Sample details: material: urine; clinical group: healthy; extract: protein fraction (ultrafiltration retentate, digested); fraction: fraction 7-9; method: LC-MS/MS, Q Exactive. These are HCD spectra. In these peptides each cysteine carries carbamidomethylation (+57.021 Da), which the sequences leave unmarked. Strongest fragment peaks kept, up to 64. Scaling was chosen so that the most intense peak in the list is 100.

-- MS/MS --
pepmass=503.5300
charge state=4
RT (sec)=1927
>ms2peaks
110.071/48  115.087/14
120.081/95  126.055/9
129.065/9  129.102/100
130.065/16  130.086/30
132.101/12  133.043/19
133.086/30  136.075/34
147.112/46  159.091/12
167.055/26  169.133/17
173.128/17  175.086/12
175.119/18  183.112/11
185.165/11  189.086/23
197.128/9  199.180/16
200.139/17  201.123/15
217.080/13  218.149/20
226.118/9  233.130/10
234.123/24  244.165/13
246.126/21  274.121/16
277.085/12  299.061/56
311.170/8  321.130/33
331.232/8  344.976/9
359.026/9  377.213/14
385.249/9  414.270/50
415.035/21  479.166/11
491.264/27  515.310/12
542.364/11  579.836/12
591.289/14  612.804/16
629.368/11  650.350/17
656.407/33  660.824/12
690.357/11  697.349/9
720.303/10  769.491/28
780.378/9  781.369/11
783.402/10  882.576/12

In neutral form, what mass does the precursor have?
Evaluating 4 × (m/z − 1.00728) gives 2010.091 Da.

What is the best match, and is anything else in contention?
1. NFNHLQVEM[+15.9949]ILNKPGLK	0.90

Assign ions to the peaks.
imm. H at 110.07, imm. F at 120.08, y1-H2O at 129.10, y1-NH3 at 130.09, y1 at 147.11, a2 at 234.12, y7++ at 385.25, y4 at 414.27, y9++ at 515.31, y5 at 542.36, y10++ at 579.84, y11++ at 629.37, y6 at 656.41, y7 at 769.49, y8 at 882.58

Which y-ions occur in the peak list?
y1, y4, y5, y6, y7, y8, y9, y10 and y11.